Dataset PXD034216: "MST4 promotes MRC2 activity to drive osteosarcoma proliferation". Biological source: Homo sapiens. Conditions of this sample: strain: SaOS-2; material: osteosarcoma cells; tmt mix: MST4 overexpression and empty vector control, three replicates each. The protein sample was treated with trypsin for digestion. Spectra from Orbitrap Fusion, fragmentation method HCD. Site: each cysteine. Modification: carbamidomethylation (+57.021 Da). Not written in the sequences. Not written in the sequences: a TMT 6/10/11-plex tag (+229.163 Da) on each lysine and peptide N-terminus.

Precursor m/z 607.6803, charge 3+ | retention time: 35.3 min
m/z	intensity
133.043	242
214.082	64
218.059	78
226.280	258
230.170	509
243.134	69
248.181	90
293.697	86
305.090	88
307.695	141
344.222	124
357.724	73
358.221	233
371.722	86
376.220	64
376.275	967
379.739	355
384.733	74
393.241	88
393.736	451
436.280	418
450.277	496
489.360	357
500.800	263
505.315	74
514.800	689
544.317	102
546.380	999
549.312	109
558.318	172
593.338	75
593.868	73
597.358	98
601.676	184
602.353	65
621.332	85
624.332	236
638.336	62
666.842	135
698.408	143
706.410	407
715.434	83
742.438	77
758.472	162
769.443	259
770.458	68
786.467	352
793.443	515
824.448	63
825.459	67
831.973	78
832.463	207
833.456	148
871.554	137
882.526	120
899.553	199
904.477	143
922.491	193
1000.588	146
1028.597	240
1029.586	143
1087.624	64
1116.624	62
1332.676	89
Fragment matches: y(1)+ +K (376.275), y(2)+ +L (489.360), y(3)+ +G (546.380), y(4)+ +C (706.410), y(5)+ +S (793.443), y(6)+ +E (922.491), b(3)++ +RVE (307.695), b(4)+ +T (715.434), b(4)++ (358.221), b(5)+ +A (786.467), b(5)++ (393.736), b(6)+ +L (899.553), b(6)++ (450.277), b(7)+ +E (1028.597), b(7)++ (514.800), b(8)++ +S (558.318), b(9)++ +C (638.336), b(10)+ +G (1332.676), b(10)++ (666.842), y(6)-H2O+ (904.477), b(3)-NH3+ (597.358), b(4)-NH3+ (698.408), b(5)-NH3+ (769.443), b(5)-H2O++ (384.733), b(6)-NH3+ (882.526), b(8)-H2O++ (549.312), a(5)+ (758.472), a(6)+ (871.554), p-H2O+++ (601.676), internal CG (218.059), internal LE (243.134), internal SCG (305.090), imm. C(cam) (133.043), tag ion (230.170)
Candidates, best first:
* RVETALESCGLK	99%
Chemical formula: C72[13C]8H139N19[15N]2O24S; Calculated mass: 1820.0232 Da; Precursor mass error: -2.2 ppm; Explained intensity: 71%; Bonds covered: 9 of 11; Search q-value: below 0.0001; Species: Homo sapiens; Observed mass: 1820.019 Da; Residues whose order the peaks leave open: R1-E3